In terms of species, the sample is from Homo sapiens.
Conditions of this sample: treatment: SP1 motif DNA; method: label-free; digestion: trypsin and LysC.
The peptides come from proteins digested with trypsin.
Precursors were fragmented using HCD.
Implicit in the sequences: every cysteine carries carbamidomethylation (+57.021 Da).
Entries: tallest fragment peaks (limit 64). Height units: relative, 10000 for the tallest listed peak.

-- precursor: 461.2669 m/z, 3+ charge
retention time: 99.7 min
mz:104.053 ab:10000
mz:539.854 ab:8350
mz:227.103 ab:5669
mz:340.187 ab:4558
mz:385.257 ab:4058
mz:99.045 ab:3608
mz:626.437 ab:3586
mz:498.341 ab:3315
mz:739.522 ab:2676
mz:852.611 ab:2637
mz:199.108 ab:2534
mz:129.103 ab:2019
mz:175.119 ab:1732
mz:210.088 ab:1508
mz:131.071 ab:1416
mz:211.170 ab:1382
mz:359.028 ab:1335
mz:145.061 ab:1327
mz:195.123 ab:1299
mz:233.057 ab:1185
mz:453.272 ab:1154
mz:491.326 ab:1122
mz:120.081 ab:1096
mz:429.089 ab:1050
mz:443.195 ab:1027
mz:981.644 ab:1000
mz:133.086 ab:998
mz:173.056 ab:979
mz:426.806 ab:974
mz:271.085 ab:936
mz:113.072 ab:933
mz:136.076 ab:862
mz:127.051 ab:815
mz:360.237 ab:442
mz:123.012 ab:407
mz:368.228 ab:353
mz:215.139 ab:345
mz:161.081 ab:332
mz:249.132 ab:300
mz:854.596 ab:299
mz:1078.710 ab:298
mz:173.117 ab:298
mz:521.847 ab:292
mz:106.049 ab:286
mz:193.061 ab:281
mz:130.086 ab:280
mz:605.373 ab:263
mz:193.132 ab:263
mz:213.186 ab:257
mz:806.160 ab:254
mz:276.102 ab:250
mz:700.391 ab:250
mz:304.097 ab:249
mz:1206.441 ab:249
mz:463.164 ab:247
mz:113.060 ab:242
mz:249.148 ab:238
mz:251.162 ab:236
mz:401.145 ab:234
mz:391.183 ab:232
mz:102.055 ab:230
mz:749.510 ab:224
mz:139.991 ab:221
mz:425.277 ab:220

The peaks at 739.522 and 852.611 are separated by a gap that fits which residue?
The match is leucine or isoleucine (L/I): gap 113.089, residue mass 113.084.

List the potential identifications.
DGMPELLKLPLR (prob. 0.99)

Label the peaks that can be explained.
| m/z | ion |
|---|---|
| 102.055 | imm(E) |
| 104.053 | imm(M) |
| 145.061 | a2 |
| 173.056 | b2 |
| 175.119 | y1 |
| 193.132 | y3(2+) |
| 199.108 | int PE-CO |
| 227.103 | int PE |
| 276.102 | a3 |
| 304.097 | b3 |
| 340.187 | int PEL |
| 360.237 | y9(3+) |
| 368.228 | y3-NH3 |
| 385.257 | y3 |
| 401.145 | b4 |
| 426.806 | y7(2+) |
| 453.272 | int PELL |
| 491.326 | y8(2+) |
| 498.341 | y4 |
| 539.854 | y9(2+) |
| 605.373 | y10(2+) |
| 626.437 | y5 |
| 739.522 | y6 |
| 852.611 | y7 |
| 981.644 | y8 |
| 1078.710 | y9 |